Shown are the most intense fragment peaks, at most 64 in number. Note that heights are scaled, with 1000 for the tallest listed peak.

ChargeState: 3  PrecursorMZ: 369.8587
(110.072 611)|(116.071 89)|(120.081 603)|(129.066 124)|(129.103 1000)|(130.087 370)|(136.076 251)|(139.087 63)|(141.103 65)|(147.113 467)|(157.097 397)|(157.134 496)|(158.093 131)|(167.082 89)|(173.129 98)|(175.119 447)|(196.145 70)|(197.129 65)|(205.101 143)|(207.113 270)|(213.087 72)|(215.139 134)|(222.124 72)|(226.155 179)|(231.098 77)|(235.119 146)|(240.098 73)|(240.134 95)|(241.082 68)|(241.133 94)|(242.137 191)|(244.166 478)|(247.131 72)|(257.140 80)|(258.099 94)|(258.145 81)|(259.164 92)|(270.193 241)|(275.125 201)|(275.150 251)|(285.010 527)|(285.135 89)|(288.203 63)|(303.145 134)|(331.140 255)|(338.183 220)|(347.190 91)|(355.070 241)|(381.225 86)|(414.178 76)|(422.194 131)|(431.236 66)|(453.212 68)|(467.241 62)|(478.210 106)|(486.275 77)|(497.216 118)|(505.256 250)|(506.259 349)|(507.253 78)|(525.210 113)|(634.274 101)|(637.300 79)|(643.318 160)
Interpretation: ALEEFHHPK
ID confidence: 0.85
Modified residues: none
Calculated monoisotopic mass: 1106.5509 Da
Precursor mass error: +3.0 ppm
Share of listed intensity explained: 37%
Cleavages seen: 3 of 8
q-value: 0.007
Protein match: Hydroxylysine kinase (Hykk, Q5U5V2)
Protein positions: 160-168
Order not shown by the fragments: A1-H6
Peak labels: y1+ +K 147.113, y2+ +P 244.166, y3+ +H 381.225, y1-H2O+ 129.103, y1-NH3+ 130.087, y2-H2O+ 226.155, y7-H2O++ 453.212, a2+ 157.134, int EFH 414.178, int FHH 422.194, immonium H 110.072, immonium F 120.081

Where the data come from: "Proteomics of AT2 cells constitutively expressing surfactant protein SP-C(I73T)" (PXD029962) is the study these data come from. The origin of the sample is Mus musculus. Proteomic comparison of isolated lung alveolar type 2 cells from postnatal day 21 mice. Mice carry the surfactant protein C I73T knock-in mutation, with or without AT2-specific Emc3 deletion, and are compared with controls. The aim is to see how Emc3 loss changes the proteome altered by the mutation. Recorded for this sample: strain: C57BL/6J; material: isolated lung alveolar type 2 cells; genotype: Sftpc I73T knock-in (I73T/CreERT). The proteins had been digested by trypsin. Acquisition: HCD on Q Exactive HF.